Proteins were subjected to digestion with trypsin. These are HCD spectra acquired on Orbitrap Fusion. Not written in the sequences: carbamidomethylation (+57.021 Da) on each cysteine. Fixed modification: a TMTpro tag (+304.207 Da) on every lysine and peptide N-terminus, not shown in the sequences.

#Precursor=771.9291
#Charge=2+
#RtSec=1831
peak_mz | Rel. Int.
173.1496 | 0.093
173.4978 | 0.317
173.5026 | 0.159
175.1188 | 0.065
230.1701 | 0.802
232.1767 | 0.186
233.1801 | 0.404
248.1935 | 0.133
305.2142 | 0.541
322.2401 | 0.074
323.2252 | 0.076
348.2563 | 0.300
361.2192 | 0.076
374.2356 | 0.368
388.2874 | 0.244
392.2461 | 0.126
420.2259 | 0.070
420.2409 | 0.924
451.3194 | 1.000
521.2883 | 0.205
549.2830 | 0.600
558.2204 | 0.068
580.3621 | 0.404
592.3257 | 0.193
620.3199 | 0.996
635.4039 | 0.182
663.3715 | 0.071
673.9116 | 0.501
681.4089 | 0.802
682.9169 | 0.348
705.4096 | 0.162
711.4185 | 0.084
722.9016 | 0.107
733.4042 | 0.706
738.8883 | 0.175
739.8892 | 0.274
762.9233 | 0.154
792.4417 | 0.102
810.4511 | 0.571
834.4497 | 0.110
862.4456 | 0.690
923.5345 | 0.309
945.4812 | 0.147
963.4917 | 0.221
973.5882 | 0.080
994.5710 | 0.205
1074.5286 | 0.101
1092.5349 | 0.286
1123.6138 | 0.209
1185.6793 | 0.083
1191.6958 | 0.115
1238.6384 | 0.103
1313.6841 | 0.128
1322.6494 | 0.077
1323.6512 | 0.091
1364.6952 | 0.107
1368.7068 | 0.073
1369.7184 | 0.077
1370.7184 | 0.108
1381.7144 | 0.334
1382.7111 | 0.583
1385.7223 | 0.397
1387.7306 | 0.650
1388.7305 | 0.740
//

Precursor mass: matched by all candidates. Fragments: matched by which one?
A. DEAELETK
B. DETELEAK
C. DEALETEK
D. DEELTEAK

Choose C, DEALETEK. Ion matches (b and y): 10 for A, 6 for B, 14 for C and 6 for D.

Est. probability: 99%
Peak assignments: 451.3194 is y1; 580.3621 is y2; 681.4089 is y3; 810.4511 is y4; 923.5345 is y5; 994.5710 is y6; 1123.6138 is y7; 420.2409 is b1; 549.2830 is b2; 620.3199 is b3; 733.4042 is b4; 862.4456 is b5; 963.4917 is b6; 1092.5349 is b7; 792.4417 is y4-H2O; 945.4812 is b6-H2O; 1074.5286 is b7-H2O; 392.2461 is a1; 521.2883 is a2; 592.3257 is a3; 705.4096 is a4; 834.4497 is a5; 762.9233 is p-H2O^2; 305.2142 is tag ion